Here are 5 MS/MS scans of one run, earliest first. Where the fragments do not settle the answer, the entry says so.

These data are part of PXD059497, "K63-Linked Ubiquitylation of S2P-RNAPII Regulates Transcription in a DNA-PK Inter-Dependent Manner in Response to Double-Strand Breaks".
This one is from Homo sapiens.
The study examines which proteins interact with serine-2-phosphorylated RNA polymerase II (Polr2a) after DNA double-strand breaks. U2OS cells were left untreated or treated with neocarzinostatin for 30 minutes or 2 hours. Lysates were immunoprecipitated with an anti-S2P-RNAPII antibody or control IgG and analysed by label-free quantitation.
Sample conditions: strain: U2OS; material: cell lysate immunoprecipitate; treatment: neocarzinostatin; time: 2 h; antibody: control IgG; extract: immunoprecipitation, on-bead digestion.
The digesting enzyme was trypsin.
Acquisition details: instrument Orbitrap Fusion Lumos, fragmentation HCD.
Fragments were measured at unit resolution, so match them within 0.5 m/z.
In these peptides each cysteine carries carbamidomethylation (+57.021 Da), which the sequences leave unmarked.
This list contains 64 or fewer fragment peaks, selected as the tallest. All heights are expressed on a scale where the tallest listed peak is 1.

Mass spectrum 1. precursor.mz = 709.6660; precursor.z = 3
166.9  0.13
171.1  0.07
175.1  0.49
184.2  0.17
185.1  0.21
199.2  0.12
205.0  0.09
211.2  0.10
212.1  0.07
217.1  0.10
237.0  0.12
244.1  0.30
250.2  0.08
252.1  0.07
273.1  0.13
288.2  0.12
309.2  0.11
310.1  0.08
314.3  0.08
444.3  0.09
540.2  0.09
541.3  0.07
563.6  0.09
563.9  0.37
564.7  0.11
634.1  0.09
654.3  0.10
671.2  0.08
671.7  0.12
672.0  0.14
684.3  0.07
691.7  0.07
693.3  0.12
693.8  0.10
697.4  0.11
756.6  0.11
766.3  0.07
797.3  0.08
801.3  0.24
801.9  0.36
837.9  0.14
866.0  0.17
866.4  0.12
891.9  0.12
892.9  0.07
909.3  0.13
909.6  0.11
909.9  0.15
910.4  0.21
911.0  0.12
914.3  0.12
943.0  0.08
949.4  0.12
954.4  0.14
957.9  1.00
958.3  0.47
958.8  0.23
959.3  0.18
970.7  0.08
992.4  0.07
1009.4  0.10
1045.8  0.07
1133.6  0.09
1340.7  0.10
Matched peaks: 175.1 = y1; 540.2 = y4; 766.3 = y6; 563.9 = y9²⁺; 693.3 = y12²⁺; 801.3 = y14²⁺; 866.0 = y15²⁺; 909.3 = y16²⁺; 957.9 = y17²⁺; 309.2 = b3; 273.1 = y2-NH3; 684.3 = y12-H2O²⁺; 184.2 = a2; 671.7 = y18³⁺ or b13-H2O²⁺
Best hit: NPPSESEGSDGRFLISYDR picked at isotope +1
Certainty: 0.99
Intensity explained: 35%; Source protein: Phosphatidylinositol 5-phosphate 4-kinase type-2 gamma (PIP4K2C, Q8TBX8); Stretches of unproven order: N1-P2, S6-E7, G8-D10, G11-F13, S16-D18

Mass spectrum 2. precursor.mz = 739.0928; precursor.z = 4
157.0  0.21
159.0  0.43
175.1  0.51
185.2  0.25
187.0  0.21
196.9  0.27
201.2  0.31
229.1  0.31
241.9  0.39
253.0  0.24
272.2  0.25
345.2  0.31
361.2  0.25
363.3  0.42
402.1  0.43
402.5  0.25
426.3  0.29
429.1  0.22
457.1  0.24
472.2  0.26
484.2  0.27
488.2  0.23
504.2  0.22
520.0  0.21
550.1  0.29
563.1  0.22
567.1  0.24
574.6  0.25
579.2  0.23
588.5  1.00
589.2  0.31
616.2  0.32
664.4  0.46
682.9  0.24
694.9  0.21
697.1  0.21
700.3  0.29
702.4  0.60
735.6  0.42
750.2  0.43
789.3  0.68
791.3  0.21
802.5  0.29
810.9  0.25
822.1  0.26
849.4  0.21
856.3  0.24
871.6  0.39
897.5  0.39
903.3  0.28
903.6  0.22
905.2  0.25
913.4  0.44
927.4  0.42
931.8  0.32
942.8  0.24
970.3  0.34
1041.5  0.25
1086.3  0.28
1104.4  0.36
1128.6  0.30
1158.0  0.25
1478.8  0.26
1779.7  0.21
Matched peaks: 175.1 = y1; 402.1 = y3; 588.5 = y4; 702.4 = y5; 789.3 = y6; 903.3 = y7; 1104.4 = y9; 849.4 = y22³⁺; 567.1 = b4; 856.3 = b7; 429.1 = b7²⁺; 927.4 = b8; 1478.8 = b13; 574.6 = b15³⁺; 157.0 = y1-H2O; 1086.3 = y9-H2O; 550.1 = b4-NH3; 159.0 = imm(W)
Best hit: YKDCSMAALTSHLQNQSNNSNWNLR picked at isotope +1
Certainty: 0.98
Intensity explained: 35%; Source protein: Methyl-CpG-binding domain protein 4 (MBD4, O95243); Stretches of unproven order: Y1-D3, S5-A7, L9-L13, Q14-N15, S17-N18, N23-L24

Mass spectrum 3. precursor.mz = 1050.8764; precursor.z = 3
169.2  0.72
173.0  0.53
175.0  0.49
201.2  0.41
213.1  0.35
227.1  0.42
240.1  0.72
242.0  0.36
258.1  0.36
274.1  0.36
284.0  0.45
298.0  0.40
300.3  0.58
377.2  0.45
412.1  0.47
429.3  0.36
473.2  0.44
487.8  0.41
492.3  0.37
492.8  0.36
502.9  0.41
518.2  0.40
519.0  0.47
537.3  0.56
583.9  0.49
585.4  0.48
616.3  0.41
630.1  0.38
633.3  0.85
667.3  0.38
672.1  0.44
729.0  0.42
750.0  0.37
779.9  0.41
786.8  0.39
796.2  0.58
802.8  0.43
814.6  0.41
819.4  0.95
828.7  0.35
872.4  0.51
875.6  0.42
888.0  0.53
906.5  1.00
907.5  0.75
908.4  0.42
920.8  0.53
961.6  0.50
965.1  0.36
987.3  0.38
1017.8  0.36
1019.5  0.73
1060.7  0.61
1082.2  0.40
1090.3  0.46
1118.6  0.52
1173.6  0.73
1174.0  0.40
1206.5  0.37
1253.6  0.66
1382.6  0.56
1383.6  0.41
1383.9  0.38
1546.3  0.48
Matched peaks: 175.0 = y1; 518.2 = y5; 633.3 = y6; 819.4 = y8; 906.5 = y9; 1019.5 = y10; 1253.6 = y12; 1382.6 = y13; 1017.8 = y29³⁺; 213.1 = b2; 300.3 = b3; 377.2 = b7²⁺; 1060.7 = b10; 1173.6 = b11; 492.3 = b5-H2O; 1383.6 = y13 iso1
Best hit: VLSPLRSPPLIGSESAYESFLSADDKASGR picked at isotope +1
Certainty: 0.99
Intensity explained: 31%; Source protein: Microtubule-associated protein 1B (MAP1B, P46821); Stretches of unproven order: P4-S7, P8-L10, G12-Y17, S19-F20, A23-D24, K26-G29

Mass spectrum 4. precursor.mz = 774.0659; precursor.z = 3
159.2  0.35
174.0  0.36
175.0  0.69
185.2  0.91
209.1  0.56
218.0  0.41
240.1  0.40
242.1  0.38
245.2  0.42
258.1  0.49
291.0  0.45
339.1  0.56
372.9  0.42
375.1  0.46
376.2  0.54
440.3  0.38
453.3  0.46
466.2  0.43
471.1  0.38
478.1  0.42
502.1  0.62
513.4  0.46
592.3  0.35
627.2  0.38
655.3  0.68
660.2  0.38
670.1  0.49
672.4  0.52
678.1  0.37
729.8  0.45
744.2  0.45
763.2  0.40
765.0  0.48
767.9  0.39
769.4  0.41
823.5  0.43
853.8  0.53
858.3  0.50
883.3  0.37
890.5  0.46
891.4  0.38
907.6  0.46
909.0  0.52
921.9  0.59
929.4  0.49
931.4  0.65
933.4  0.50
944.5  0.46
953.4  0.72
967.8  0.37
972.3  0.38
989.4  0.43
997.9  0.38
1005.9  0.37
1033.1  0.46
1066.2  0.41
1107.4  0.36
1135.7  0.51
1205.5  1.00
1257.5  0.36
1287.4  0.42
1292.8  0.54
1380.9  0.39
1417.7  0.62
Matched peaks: 175.0 = y1; 890.5 = y7; 1205.5 = y10; 931.4 = y15²⁺; 989.4 = y16²⁺; 767.9 = p-H2O³⁺
Best hit: ITKDVICFHAEDFLEVVQR picked at isotope +1
Certainty: 0.45

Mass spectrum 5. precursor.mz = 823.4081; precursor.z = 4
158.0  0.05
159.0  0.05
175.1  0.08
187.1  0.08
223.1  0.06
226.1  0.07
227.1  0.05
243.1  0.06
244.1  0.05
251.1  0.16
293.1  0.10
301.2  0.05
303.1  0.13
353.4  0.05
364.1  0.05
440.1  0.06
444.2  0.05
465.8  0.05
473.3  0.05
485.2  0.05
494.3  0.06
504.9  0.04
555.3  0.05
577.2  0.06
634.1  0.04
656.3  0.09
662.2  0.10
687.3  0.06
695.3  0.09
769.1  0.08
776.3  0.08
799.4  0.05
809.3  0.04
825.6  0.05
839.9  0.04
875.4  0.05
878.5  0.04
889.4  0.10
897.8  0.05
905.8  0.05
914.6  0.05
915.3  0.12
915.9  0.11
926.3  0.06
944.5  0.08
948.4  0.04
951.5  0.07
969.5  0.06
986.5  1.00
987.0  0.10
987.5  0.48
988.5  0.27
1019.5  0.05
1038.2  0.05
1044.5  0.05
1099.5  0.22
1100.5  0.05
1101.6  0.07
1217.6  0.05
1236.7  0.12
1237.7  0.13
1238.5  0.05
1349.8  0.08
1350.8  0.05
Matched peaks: 175.1 = y1; 303.1 = y2; 662.2 = y5; 889.4 = y7; 986.5 = y8; 1099.5 = y9; 1349.8 = y11; 951.5 = y15²⁺; 987.0 = y16²⁺; 187.1 = b2; 301.2 = b3; 948.4 = b8; 695.3 = b12²⁺; 915.3 = b15²⁺; 158.0 = y1-NH3; 969.5 = y8-NH3; 769.1 = b13²⁺ or b19³⁺; 1236.7 = y10 or y20²⁺; 1100.5 = y9 iso1; 1350.8 = y11 iso1
Best hit: ADNKFN(deam)KEQQNAFYEILHLPNLTEEQR
Certainty: 0.30
Also possible: ADNKFNKEQQN(deam)AFYEILHLPNLTEEQR 0.25; ADN(deam)KFNKEQQNAFYEILHLPNLTEEQR 0.20